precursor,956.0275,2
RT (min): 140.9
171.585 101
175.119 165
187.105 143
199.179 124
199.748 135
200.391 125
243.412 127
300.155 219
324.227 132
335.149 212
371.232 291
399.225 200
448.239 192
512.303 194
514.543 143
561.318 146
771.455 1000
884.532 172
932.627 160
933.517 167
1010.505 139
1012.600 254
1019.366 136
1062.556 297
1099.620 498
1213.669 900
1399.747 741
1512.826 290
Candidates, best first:
1. LADVLWNSQIPLLIC(+57.02)R 0.99
Mods: carbamidomethylation on C15 | Formula: C87H143N23O23S | Calculated mass: 1910.0448 Da | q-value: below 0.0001 | From protein: NEDD8-activating enzyme E1 regulatory subunit (NAE1, Q13564) | Order not shown by the fragments: L1-D3, P11-L12
Marked peaks: 175.12 (y1), 300.16 (b3), 324.23 (int(IPL)), 335.15 (y2), 399.23 (b4), 448.24 (y3), 512.30 (b5), 561.32 (y4), 771.46 (y6), 884.53 (y7), 1010.51 (b9-17), 1012.60 (y8), 1099.62 (y9), 1213.67 (y10), 1399.75 (y11), 1512.83 (y12)

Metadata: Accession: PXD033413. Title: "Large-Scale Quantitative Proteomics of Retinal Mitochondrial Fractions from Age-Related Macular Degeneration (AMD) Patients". Sample organism: Homo sapiens. The protease here was trypsin. MS instrument: Orbitrap Fusion Lumos.